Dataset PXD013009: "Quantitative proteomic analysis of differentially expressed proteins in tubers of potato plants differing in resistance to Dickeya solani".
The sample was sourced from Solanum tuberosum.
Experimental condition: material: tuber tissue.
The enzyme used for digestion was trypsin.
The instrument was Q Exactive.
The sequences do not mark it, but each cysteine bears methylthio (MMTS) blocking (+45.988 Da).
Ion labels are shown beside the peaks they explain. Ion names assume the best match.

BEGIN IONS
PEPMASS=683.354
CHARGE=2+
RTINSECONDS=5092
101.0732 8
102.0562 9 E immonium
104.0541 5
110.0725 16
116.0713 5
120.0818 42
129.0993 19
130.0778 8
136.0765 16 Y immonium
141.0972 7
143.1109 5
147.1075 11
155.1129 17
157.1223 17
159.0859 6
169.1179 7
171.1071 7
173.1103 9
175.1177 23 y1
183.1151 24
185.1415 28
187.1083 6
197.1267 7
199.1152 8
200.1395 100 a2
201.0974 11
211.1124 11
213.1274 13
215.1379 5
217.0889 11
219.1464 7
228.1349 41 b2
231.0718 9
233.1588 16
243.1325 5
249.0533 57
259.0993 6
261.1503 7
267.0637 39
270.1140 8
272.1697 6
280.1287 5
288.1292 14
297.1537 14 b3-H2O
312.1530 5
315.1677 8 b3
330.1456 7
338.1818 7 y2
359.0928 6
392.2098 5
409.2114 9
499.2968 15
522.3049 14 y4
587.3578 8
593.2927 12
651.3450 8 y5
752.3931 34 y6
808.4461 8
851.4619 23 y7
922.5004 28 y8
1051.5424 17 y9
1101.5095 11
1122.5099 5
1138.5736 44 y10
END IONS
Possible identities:
  NLSEAVTELAYR [99%]
Modified residues: none | Monoisotopic mass: 1364.6936 Da | Order taken from the database: N1-L2, L9-A10